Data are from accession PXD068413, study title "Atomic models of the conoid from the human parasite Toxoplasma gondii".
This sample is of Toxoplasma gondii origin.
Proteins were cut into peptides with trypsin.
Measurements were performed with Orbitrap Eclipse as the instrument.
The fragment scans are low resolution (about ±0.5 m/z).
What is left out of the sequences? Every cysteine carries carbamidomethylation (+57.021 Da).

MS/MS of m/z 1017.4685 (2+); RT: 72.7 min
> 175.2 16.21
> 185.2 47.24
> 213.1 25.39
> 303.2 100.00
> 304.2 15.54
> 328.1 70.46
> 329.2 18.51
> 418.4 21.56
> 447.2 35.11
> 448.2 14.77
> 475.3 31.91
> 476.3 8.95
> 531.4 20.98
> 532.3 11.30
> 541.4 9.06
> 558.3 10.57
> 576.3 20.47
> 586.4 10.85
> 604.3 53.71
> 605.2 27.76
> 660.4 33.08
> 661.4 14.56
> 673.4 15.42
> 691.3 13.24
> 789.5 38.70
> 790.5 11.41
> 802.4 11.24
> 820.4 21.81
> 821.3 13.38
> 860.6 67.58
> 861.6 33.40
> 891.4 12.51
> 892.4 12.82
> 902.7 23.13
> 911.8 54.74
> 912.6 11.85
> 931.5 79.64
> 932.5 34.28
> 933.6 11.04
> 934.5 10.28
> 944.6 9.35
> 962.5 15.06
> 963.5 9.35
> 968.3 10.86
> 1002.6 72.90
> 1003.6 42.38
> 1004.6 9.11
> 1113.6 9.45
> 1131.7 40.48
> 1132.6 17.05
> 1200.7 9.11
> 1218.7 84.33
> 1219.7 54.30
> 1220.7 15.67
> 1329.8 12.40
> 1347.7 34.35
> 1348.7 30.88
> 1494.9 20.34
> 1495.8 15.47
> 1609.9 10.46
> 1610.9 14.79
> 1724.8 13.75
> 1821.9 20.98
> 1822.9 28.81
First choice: VIPDDFESEAAAEELDQR
Estimated probability: 0.99
Not ruled out: -
Monoisotopic mass: 2032.9225 Da; Precursor error: -0.0 ppm; Bonds covered: 17 of 17; Protein match: Uncharacterized protein (TGME49_278450, S8EWC4); Measured neutral mass: 2032.922 Da
Peak identities:
> 175.2 16.21 y1
> 185.2 47.24 a2
> 213.1 25.39 b2
> 303.2 100.00 y2
> 304.2 15.54 ?
> 328.1 70.46 ?
> 329.2 18.51 ?
> 418.4 21.56 y3
> 447.2 35.11 ?
> 448.2 14.77 ?
> 475.3 31.91 ?
> 476.3 8.95 ?
> 531.4 20.98 y4
> 532.3 11.30 ?
> 541.4 9.06 ?
> 558.3 10.57 ?
> 576.3 20.47 ?
> 586.4 10.85 ?
> 604.3 53.71 ?
> 605.2 27.76 ?
> 660.4 33.08 y5
> 661.4 14.56 y5+i
> 673.4 15.42 ?
> 691.3 13.24 ?
> 789.5 38.70 y6
> 790.5 11.41 y6+i
> 802.4 11.24 ?
> 820.4 21.81 ?
> 821.3 13.38 ?
> 860.6 67.58 y7
> 861.6 33.40 y7+i
> 891.4 12.51 ?
> 892.4 12.82 ?
> 902.7 23.13 y16-H2O(2+)
> 911.8 54.74 y16(2+)
> 912.6 11.85 ?
> 931.5 79.64 y8
> 932.5 34.28 y8+i
> 933.6 11.04 ?
> 934.5 10.28 ?
> 944.6 9.35 ?
> 962.5 15.06 ?
> 963.5 9.35 ?
> 968.3 10.86 y17(2+)
> 1002.6 72.90 y9
> 1003.6 42.38 y9+i
> 1004.6 9.11 ?
> 1113.6 9.45 y10-H2O
> 1131.7 40.48 y10
> 1132.6 17.05 y10+i
> 1200.7 9.11 y11-H2O
> 1218.7 84.33 y11
> 1219.7 54.30 y11+i
> 1220.7 15.67 ?
> 1329.8 12.40 ?
> 1347.7 34.35 y12
> 1348.7 30.88 y12+i
> 1494.9 20.34 y13
> 1495.8 15.47 y13+i
> 1609.9 10.46 y14
> 1610.9 14.79 ?
> 1724.8 13.75 y15
> 1821.9 20.98 y16
> 1822.9 28.81 y16+i